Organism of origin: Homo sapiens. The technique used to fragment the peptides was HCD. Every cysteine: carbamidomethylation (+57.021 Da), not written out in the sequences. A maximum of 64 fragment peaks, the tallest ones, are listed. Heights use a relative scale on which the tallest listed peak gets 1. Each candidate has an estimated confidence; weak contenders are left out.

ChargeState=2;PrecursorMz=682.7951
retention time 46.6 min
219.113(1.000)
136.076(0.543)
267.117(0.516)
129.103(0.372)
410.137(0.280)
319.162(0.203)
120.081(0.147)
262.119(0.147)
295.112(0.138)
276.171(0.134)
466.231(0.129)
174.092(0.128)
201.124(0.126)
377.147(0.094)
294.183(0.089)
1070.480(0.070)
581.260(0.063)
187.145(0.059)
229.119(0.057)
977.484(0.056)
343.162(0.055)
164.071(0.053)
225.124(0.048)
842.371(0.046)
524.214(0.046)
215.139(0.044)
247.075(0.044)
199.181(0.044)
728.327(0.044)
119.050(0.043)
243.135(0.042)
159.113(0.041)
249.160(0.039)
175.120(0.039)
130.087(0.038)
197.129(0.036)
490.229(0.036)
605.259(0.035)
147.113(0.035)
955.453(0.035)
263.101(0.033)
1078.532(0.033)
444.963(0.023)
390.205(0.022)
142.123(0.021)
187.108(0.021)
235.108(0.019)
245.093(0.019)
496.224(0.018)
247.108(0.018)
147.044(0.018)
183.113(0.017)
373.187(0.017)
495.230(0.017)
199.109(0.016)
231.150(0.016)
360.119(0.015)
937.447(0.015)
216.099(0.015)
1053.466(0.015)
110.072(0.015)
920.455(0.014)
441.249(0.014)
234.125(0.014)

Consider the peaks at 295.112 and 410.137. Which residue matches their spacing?
Observed difference: 115.025. Matching residue: aspartate (D). Residue mass: 115.027.

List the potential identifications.
1. YMDINFDFKGD (0.99)

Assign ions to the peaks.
{"F immonium": 120.081, "Y immonium": 136.076, "a2": 267.117, "b2": 295.112, "y3": 319.162, "int DIN": 343.162, "int NFD": 377.147, "b3": 410.137, "y4": 466.231, "int DINF": 490.229, "int NFDF": 524.214, "y5": 581.260, "y6": 728.327, "y7": 842.371, "y8-H2O": 937.447, "y8": 955.453, "y9": 1070.480}

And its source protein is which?
Unconventional myosin-Ig (MYO1G, B0I1T2), residues 165 to 175 (not unique: other genes encoding it, 1).

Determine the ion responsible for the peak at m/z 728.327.
That peak, m/z 728.327, is y6: the last 6 residues (FDFKGD), charge 1+.

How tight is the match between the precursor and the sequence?
Expected m/z 682.7950; deviation +0.1 ppm.

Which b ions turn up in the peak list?
b2 and b3.